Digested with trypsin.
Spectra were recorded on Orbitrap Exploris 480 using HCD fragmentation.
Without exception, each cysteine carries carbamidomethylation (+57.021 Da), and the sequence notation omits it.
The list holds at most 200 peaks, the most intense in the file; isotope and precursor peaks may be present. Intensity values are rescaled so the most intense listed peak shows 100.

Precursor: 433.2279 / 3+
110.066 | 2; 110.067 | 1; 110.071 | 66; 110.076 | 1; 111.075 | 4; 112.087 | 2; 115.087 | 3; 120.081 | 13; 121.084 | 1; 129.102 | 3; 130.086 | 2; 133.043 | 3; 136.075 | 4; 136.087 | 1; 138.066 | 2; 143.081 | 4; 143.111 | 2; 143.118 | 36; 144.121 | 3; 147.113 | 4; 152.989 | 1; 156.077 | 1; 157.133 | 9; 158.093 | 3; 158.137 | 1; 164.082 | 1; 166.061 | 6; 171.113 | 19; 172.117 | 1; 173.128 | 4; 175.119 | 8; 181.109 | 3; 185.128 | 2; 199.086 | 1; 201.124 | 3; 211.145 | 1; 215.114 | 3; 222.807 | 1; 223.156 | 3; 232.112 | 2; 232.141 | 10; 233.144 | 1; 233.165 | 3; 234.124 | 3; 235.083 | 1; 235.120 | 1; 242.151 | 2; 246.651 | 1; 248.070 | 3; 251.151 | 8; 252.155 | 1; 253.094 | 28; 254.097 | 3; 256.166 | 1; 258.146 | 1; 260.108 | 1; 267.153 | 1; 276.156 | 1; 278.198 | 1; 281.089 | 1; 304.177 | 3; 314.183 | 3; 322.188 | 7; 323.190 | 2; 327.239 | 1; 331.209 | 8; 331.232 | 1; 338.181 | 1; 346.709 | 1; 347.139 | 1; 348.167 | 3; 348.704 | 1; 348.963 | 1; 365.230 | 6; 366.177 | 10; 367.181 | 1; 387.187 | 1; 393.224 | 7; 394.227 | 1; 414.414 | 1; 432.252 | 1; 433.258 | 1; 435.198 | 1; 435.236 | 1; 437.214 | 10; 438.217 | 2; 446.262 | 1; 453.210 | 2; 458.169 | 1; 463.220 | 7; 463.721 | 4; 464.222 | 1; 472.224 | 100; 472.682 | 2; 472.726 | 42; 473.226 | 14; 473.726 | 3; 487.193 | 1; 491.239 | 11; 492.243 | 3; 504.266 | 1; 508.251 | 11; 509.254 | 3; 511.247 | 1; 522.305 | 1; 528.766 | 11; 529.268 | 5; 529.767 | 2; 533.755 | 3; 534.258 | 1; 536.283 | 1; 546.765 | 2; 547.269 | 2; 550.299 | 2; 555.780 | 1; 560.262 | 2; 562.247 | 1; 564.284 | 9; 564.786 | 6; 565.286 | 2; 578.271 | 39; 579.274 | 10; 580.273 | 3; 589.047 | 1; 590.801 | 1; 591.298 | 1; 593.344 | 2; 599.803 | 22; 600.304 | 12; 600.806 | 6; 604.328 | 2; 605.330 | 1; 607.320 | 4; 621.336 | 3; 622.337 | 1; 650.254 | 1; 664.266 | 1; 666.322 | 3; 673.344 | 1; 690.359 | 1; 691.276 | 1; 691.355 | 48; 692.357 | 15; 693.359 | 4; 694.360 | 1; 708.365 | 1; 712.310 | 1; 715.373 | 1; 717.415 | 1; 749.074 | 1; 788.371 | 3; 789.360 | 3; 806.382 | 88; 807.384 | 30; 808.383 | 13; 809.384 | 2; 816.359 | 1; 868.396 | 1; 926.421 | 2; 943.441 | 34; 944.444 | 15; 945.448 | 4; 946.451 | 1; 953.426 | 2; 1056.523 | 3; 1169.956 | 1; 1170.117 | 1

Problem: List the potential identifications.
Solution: {"VAAIHDISCVGR": "confident"}

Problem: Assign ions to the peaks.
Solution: 175.119 (y1), 232.141 (y2), 331.209 (y3), 491.239 (y4), 578.271 (y5), 691.355 (y6), 806.382 (y7), 943.441 (y8), 472.224 (y8^2), 1056.523 (y9), 528.766 (y9^2), 564.284 (y10^2), 599.803 (y11^2), 171.113 (b2), 242.151 (b3), 246.651 (b5^2), 607.320 (b6), 158.093 (y1-NH3), 215.114 (y2-NH3), 314.183 (y3-NH3), 473.226 (y4-H2O), 560.262 (y5-H2O), 673.344 (y6-H2O), 788.371 (y7-H2O), 789.360 (y7-NH3), 926.421 (y8-NH3), 463.220 (y8-H2O^2), 590.801 (y11-H2O^2), 143.118 (a2), 115.087 (internal-AA-CO), 143.081 (internal-AA), 157.133 (internal-AI-CO), 173.128 (internal-IS-CO), 185.128 (internal-AI), 201.124 (internal-IS), 223.156 (internal-IH-CO), 232.112 (internal-CV-CO), 248.070 (internal-SC), 251.151 (internal-IH), 253.094 (internal-HD), 256.166 (internal-AAI), 260.108 (internal-CV), 322.188 (internal-AIH), 347.139 (internal-SCV), 366.177 (internal-IHD), 393.224 (internal-AAIH), 437.214 (internal-AIHD), 453.210 (internal-HDIS), 110.071 (immonium H), 112.087 (immonium R-NH3), 133.043 (immonium C(cam)), 111.075 (immonium H isotope), 144.121 (a2 isotope), 158.137 (internal-AI-CO isotope), 172.117 (b2 isotope), 233.144 (y2 isotope), 252.155 (internal-IH isotope), 254.097 (internal-HD isotope), 323.190 (internal-AIH isotope), 367.181 (internal-IHD isotope), 394.227 (internal-AAIH isotope), 438.217 (internal-AIHD isotope), 463.721 (y8-H2O^2 isotope), 464.222 (y8-H2O^2 2nd isotope), 472.726 (y8^2 isotope), 492.243 (y4 isotope), 529.268 (y9^2 isotope), 529.767 (y9^2 2nd isotope), 564.786 (y10^2 isotope), 565.286 (y10^2 2nd isotope), 579.274 (y5 isotope), 580.273 (y5 2nd isotope), 591.298 (y11-H2O^2 isotope), 600.304 (y11^2 isotope), 600.806 (y11^2 2nd isotope), 692.357 (y6 isotope), 693.359 (y6 2nd isotope), 694.360 (y6 3rd isotope), 807.384 (y7 isotope), 808.383 (y7 2nd isotope), 809.384 (y7 3rd isotope), 944.444 (y8 isotope), 945.448 (y8 2nd isotope), 946.451 (y8 3rd isotope)

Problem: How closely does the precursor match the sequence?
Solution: Taking 433.2276 as the calculated m/z, the error equals +0.8 ppm.

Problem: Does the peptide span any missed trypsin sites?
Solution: None were missed.

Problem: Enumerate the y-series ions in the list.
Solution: y1, y2, y3, y4, y5, y6, y7, y8, y9, y10 and y11.

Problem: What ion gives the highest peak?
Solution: m/z 472.224 is labelled y8^2, which refers to the last 8 residues (HDISCVGR), charge 2+.